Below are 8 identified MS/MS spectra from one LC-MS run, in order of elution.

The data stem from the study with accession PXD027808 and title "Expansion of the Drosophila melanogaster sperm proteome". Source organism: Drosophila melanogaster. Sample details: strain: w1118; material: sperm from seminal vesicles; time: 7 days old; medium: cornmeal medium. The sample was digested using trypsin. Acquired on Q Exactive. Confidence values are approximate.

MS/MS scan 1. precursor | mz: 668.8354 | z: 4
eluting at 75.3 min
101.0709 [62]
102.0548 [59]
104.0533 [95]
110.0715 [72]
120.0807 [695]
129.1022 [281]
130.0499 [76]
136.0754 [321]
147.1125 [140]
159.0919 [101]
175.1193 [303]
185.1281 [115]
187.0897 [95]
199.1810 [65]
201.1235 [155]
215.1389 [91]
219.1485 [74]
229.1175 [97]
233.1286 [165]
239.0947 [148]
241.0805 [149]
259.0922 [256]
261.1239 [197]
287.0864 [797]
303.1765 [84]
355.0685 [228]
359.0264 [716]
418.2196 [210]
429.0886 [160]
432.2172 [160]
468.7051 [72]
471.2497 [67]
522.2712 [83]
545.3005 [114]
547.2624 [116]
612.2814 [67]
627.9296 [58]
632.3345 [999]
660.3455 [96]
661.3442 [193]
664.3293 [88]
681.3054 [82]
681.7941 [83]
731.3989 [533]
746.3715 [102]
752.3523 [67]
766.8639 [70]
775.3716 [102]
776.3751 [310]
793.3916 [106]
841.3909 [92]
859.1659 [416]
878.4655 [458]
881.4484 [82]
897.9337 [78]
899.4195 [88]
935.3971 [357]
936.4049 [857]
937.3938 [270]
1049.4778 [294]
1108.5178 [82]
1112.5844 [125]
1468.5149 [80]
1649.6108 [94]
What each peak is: 175.1193 y1 +R, 303.1765 y2 +Q, 432.2172 y3 +E, 545.3005 y4 +L, 632.3345 y5 +S, 731.3989 y6 +V, 878.4655 y7 +F, 1108.5178 b10, 612.2814 b11^2+ +D, 841.3909 b15^2+, 897.9337 b16^2+ +L, 664.3293 parent-H2O^4+, 101.0709 Imm-Q, 102.0548 Imm-E, 120.0807 Imm-F, 136.0754 Imm-Y
Sequence: PKPVANQEDEDPTPYLFVSLEQR (very likely)
Theoretical neutral mass: 2671.3130 Da | Share of listed intensity explained: 32% | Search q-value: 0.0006

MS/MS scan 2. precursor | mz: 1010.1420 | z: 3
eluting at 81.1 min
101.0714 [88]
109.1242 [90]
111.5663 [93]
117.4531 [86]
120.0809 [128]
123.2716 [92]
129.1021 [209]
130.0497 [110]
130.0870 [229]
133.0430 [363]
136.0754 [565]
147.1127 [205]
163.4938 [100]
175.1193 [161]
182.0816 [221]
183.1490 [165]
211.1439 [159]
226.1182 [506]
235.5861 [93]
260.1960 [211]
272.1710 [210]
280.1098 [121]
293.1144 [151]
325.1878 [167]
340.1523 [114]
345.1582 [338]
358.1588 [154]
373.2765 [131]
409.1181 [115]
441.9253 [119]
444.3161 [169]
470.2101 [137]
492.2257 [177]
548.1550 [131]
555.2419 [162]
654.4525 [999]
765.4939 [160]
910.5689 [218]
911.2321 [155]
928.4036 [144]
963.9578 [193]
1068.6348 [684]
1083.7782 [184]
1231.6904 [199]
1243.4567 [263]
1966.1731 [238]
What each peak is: 147.1127 y1 +K, 260.1960 y2 +L, 373.2765 y3 +L, 444.3161 y4 +A, 654.4525 y6 +PI, 910.5689 y8 +QQ, 1068.6348 y10 +GT, 1231.6904 y11 +Y, 345.1582 b3 +IAC(cam), 492.2257 b4 +F, 129.1021 y1-H2O, 130.0870 y1-NH3, 183.1490 int. PI-CO, 211.1439 int. PI, 226.1182 int. PQ, 325.1878 int. PQV, 409.1181 int. M(ox)NM(ox), 555.2419 int. PQVDD, 101.0714 Imm-Q, 120.0809 Imm-F, 133.0430 Imm-C(cam), 136.0754 Imm-Y
Sequence: IAC(cam)FIDDM(ox)NM(ox)PQVDDYGTQQPIALLK (very likely)
Theoretical neutral mass: 3027.4028 Da | Share of listed intensity explained: 64% | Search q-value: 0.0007

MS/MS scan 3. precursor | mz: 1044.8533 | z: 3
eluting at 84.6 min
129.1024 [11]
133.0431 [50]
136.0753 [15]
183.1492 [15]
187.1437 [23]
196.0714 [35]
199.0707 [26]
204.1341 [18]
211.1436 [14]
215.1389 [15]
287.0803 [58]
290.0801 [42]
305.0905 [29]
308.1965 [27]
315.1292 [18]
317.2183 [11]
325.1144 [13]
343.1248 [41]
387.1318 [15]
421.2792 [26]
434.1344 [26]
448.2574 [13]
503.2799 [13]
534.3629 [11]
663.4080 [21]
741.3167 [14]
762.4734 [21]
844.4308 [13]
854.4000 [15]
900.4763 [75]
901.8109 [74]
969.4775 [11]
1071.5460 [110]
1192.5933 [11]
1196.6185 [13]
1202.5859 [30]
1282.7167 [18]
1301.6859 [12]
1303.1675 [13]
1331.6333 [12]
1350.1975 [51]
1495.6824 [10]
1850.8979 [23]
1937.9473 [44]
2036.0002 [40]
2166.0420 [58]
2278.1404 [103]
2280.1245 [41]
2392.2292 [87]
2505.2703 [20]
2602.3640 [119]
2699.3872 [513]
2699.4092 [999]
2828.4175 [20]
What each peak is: 204.1341 y2 +GK, 317.2183 y3 +L, 448.2574 y4 +M, 1282.7167 y11, 844.4308 y15^2+, 1850.8979 y16 +Y, 1937.9473 y17 +S, 969.4775 y17^2+, 2166.0420 y19 +EV, 2392.2292 y21 +IL, 1196.6185 y21^2+, 2505.2703 y22 +I, 2602.3640 y23 +P, 1301.6859 y23^2+, 2699.4092 y24 +P, 1350.1975 y24^2+, 2828.4175 y25 +E, 305.0905 b3 +GSC(cam), 434.1344 b4 +E, 741.3167 b7 +PPI, 854.4000 b8 +I, 129.1024 y1-H2O, 287.0803 b3-H2O, 183.1492 int. PI-CO, 211.1436 int. PI, 290.0801 int. C(cam)E, 308.1965 int. PPI, 387.1318 int. C(cam)EP, 421.2792 int. PPII, 534.3629 int. PPIIL, 663.4080 int. PPIILE, 133.0431 Imm-C(cam), 136.0753 Imm-Y
Sequence: GSC(cam)EPPIILEVSYC(cam)GTSPEERPILMLGK (near certain)
Theoretical neutral mass: 3131.5341 Da | Share of listed intensity explained: 61% | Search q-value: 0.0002
Another precursor seems to contribute: TITDYYEMPWADVNIEK (2+), giving 215.1389 b2, 503.2799 y4, 1071.5460 y9, 1202.5859 y10, 1331.6333 y11

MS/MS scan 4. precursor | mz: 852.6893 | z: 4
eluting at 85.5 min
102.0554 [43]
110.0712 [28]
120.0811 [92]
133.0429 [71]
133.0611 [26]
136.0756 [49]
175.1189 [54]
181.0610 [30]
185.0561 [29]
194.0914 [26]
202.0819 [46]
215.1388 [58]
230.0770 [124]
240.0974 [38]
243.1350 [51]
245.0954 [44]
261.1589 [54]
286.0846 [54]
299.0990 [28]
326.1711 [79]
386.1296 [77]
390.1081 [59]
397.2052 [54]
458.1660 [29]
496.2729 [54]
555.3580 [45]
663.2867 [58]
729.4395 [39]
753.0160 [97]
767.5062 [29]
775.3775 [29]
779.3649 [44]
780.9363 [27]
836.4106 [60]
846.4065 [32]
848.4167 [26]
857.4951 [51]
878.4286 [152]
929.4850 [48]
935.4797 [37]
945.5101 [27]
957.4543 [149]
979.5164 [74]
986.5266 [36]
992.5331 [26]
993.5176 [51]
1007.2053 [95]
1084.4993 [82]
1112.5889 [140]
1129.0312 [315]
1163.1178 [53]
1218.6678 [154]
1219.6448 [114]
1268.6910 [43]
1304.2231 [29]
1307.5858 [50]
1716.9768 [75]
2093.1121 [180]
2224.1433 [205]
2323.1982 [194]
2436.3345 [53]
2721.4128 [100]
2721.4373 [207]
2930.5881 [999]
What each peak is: 175.1189 y1 +R, 555.3580 y5, 767.5062 y7 +VI, 780.9363 y14^2+, 1716.9768 y15 +R, 2093.1121 y18 +NFD, 2224.1433 y19 +M, 1112.5889 y19^2+, 2323.1982 y20 +V, 2436.3345 y21 +L, 1218.6678 y21^2+, 2721.4373 y24 +DAV, 945.5101 y25^3+ +L, 230.0770 b2 +ND, 390.1081 b3 +C(cam), 202.0819 a2, 848.4167 parent-NH3^4+, 326.1711 int. PLD, 397.2052 int. PLDA, 496.2729 int. PLDAV, 120.0811 Imm-F, 133.0429 Imm-C(cam)
Sequence: NDC(cam)SPLDAVLVMNFDRPKPNQNDVIAVPLR (very likely)
Theoretical neutral mass: 3406.7126 Da | Share of listed intensity explained: 36% | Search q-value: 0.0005

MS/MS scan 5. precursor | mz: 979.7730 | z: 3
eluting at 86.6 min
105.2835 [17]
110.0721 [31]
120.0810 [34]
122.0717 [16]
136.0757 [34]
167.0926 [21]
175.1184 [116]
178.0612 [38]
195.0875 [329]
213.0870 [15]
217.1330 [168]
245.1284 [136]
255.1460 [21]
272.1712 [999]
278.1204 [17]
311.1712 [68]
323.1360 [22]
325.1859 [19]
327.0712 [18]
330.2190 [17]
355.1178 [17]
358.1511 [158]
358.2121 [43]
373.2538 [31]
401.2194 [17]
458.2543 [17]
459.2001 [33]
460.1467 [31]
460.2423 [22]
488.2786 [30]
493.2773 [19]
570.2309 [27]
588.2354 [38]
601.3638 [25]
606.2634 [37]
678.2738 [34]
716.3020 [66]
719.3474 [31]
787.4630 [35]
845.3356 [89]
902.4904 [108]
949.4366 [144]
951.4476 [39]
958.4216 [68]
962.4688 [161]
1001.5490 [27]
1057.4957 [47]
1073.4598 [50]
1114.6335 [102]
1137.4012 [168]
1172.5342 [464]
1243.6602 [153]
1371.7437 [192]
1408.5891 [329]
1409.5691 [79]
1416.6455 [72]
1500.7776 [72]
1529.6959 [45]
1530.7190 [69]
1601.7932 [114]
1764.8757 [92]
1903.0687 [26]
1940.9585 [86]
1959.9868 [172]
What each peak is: 175.1184 y1 +R, 272.1712 y2 +P, 949.4366 y9, 1408.5891 y13, 323.1360 b4, 606.2634 b6 +PW, 719.3474 b7 +L, 1073.4598 b10 +GHC(cam), 1172.5342 b11 +V, 1416.6455 b13 +PF, 255.1460 y2-NH3, 213.0870 int. PD, 217.1330 int. PF-CO, 245.1284 int. PF, 355.1178 int. GHC(cam), 358.2121 int. PFI, 460.1467 int. PDSC(cam), 110.0721 Imm-H, 120.0810 Imm-F, 136.0757 Imm-Y
Sequence: (pyro)-QPGGPWLGHC(cam)VPFIPDSC(cam)PSGTYGDPR (very likely)
Theoretical neutral mass: 2936.3010 Da | Share of listed intensity explained: 48% | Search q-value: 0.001
Another precursor seems to contribute: GHYTEGAELVDSVLDVVR (2+), giving 195.0875 b2, 358.1511 b3, 373.2538 y3, 459.2001 b4, 488.2786 y4, 601.3638 y5, 716.3020 b7, 787.4630 y7, 845.3356 b8, 902.4904 y8, 958.4216 b9, 1057.4957 b10, 1371.7437 y13, 1500.7776 y14

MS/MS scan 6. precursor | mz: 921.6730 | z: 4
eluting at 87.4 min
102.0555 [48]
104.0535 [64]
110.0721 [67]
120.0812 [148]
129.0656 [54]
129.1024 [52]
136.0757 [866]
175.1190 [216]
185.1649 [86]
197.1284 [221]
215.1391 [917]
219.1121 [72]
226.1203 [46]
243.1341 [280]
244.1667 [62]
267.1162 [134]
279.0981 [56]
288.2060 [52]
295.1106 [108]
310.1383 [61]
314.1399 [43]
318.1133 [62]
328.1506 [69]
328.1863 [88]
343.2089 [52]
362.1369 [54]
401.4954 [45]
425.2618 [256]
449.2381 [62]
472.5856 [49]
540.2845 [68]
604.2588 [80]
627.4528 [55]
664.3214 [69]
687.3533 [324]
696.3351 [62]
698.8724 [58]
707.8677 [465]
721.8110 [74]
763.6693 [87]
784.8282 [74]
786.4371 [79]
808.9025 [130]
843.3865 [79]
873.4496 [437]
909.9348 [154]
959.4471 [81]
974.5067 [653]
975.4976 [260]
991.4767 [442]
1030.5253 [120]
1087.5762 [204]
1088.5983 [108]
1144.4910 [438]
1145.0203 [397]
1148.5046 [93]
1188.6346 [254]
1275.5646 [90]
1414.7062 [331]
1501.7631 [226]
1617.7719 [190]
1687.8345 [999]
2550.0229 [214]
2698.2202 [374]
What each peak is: 175.1190 y1 +R, 288.2060 y2 +L, 425.2618 y3 +H, 540.2845 y4 +D, 687.3533 y5 +F, 786.4371 y6 +V, 873.4496 y7 +S, 974.5067 y8 +T, 1087.5762 y9 +I, 1188.6346 y10 +T, 1414.7062 y12 +PE, 707.8677 y12^2+, 1501.7631 y13 +S, 808.9025 y14^2+ +D, 1687.8345 y15 +A, 909.9348 y16^2+ +M, 991.4767 y17^2+ +Y, 243.1341 b2 +EI, 698.8724 y12-H2O^2+, 604.2588 b5-H2O, 102.0555 a1, 215.1391 a2, 267.1162 int. YM-CO, 279.0981 int. YD, 295.1106 int. YM, 310.1383 int. PET-H2O, 318.1133 int. MAD, 328.1506 int. PET, 104.0535 Imm-M, 110.0721 Imm-H, 120.0812 Imm-F, 136.0757 Imm-Y
Sequence: EIYDTYGYHSSISSVYMADSPETITSVFDHLR (near certain)
Theoretical neutral mass: 3682.6774 Da | Share of listed intensity explained: 68% | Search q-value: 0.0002

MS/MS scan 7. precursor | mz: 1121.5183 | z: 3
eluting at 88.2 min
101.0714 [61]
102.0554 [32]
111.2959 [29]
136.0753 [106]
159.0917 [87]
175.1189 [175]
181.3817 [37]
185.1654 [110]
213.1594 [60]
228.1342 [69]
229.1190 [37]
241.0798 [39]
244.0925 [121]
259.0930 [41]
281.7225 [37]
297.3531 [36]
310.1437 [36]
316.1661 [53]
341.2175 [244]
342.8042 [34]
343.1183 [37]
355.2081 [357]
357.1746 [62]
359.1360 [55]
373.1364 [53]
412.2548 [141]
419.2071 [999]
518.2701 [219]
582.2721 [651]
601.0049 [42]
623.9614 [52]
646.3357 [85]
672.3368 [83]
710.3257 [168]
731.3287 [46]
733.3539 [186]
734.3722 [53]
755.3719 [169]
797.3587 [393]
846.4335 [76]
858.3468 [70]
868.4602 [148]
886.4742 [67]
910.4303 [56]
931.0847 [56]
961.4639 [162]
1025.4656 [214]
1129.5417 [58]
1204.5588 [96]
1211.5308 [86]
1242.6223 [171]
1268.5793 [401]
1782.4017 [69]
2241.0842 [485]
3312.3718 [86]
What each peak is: 175.1189 y1 +R, 419.2071 y3 +PM(ox), 582.2721 y4 +Y, 710.3257 y5 +Q, 797.3587 y6 +S, 910.4303 y7 +L, 1025.4656 y8 +D, 1211.5308 y9 +W, 1268.5793 y10 +G, 213.1594 b2 +LV, 341.2175 b3 +Q, 412.2548 b4 +A, 672.3368 b6 +ME, 886.4742 b8 +TI, 1129.5417 b10 +DQ, 1242.6223 b11 +I, 355.2081 y3-CH4SO, 518.2701 y4-CH4SO, 755.3719 b7-H2O, 868.4602 b8-H2O, 185.1654 a2, 228.1342 int. VQ, 229.1190 int. ID, 241.0798 int. EE-H2O, 244.0925 int. DQ, 259.0930 int. EE, 357.1746 int. IDQ, 359.1360 int. GWD, 373.1364 int. NEE, 101.0714 Imm-Q, 102.0554 Imm-E, 136.0753 Imm-Y, 159.0917 Imm-W
Sequence: LVQAMETIDQINEEETSYGWDLSQYPM(ox)R (very likely)
Theoretical neutral mass: 3361.5119 Da | Share of listed intensity explained: 75% | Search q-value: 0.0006

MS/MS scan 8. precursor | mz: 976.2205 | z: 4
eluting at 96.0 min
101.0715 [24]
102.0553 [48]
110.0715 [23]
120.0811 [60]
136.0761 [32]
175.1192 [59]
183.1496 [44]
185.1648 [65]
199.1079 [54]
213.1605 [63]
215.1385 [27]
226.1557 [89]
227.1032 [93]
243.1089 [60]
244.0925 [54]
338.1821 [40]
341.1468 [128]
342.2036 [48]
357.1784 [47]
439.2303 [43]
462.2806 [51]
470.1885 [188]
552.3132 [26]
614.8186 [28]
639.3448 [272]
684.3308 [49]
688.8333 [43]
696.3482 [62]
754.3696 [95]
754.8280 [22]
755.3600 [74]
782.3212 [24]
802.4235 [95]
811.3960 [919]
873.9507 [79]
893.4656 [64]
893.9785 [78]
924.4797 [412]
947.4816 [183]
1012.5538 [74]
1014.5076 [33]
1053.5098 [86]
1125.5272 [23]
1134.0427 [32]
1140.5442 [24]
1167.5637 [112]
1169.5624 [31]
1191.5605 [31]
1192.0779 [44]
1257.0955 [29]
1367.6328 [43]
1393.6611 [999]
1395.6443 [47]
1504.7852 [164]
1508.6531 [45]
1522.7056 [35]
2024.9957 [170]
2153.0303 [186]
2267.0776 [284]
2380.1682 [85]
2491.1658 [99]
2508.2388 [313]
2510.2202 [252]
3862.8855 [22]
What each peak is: 175.1192 y1 +R, 338.1821 y2 +Y, 439.2303 y3 +T, 552.3132 y4 +L, 639.3448 y5 +S, 754.3696 y6 +D, 811.3960 y7 +G, 924.4797 y8 +I, 1053.5098 y9 +E, 1167.5637 y10 +N, 1393.6611 y12 +PE, 1522.7056 y13 +E, 226.1557 b2 +KP, 462.2806 b4 +HV, 802.4235 b7 +PDQ, 1012.5538 b9 +PI, 614.8186 b11^2+ +TD, 696.3482 b12^2+ +Y, 1504.7852 b13 +I, 873.9507 b15^2+ +NQ, 947.4816 b16^2+ +F, 2024.9957 b17 +M, 2153.0303 b18 +Q, 2267.0776 b19 +N, 1134.0427 b19^2+, 2380.1682 b20 +I, 688.8333 y12-NH3^2+, 1125.5272 b19-NH3^2+, 2491.1658 b21-H2O, 199.1079 int. EP-CO, 215.1385 int. IT, 227.1032 int. EP, 243.1089 int. NQ, 244.0925 int. DQ, 341.1468 int. PDQ, 357.1784 int. NIE, 470.1885 int. EPEN, 101.0715 Imm-Q, 102.0553 Imm-E, 110.0715 Imm-H, 120.0811 Imm-F, 136.0761 Imm-Y
Sequence: KPHVPDQPITDYINQFMQNIEPENEIGDSLTYR (near certain)
Theoretical neutral mass: 3900.8629 Da | Share of listed intensity explained: 80% | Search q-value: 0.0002